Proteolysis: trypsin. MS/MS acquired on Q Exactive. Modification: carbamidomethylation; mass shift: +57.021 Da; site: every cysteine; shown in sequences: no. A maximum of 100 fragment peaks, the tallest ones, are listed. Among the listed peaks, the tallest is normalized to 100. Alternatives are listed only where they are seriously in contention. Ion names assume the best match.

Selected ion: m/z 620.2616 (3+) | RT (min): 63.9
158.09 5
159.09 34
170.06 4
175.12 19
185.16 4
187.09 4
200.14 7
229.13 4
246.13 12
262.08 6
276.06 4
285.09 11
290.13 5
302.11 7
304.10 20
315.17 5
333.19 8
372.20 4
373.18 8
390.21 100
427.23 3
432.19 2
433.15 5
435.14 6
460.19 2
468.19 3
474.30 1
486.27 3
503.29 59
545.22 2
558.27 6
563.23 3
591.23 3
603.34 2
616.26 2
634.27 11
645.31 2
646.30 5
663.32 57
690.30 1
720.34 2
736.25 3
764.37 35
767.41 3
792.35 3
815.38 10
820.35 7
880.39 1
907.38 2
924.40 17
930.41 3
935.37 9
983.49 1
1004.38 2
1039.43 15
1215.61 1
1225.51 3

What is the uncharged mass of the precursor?
1857.763 Da, which is the difference m/z − 1.00728 multiplied by 3.

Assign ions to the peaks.
158.09	y1-17
159.09	imm(W)
175.12	y1
200.14	b2
229.13	y2-17
262.08	int. CT
276.06	int. DC
302.11	int. WD
304.10	int. DGM
315.17	b3
333.19	y3
372.20	y4-18
373.18	y4-17
390.21	y4
432.19	int. KDGM
433.15	int. MWD
435.14	int. DGMM
468.19	b8^2+
486.27	y5-17
503.29	y5
616.26	b6-18
634.27	b6
645.31	y6-18
646.30	y6-17
663.32	y6
764.37	y7
792.35	a7
820.35	b7
907.38	y8-17
924.40	y8
935.37	b8
1039.43	y9
1225.51	y10

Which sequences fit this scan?
1. AKDGMMWDCTCIGSAR [0.99]

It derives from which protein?
Fibronectin (LOC106593628, A0ABM3D587), residues 113 to 128 (not unique: other genes encoding it, 1).

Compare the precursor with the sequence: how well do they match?
Compared with the calculated m/z (620.2616), the error amounts to 0.0 ppm.

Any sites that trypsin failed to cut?
The enzyme failed to cut after K2, giving a count of 1.